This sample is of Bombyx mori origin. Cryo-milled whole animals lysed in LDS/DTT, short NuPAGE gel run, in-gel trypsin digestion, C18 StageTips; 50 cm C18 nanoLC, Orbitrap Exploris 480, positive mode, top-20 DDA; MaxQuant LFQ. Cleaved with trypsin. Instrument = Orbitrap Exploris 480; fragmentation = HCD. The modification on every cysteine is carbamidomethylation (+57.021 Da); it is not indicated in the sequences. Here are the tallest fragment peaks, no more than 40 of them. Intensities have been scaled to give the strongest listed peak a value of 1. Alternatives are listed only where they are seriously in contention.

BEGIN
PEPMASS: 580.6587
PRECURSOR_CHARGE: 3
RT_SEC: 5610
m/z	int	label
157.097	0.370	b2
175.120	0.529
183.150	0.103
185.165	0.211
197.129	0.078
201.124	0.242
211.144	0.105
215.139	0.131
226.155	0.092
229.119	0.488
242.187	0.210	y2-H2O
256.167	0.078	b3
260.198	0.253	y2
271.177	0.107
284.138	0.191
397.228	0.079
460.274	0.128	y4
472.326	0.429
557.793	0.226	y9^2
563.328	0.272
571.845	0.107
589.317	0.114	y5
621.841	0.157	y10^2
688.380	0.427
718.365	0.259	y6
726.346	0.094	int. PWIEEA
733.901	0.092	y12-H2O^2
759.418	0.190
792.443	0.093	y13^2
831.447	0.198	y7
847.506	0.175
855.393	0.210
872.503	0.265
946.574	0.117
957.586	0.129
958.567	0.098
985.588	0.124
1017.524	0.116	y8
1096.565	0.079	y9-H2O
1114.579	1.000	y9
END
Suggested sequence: GVVEIKPWIEEAEIK (0.99)
Molecular formula: C81H130N18O24
Theoretical neutral mass: 1738.9505 Da
Matched intensity: 41%
Backbone bonds with an ion: 10 of 14
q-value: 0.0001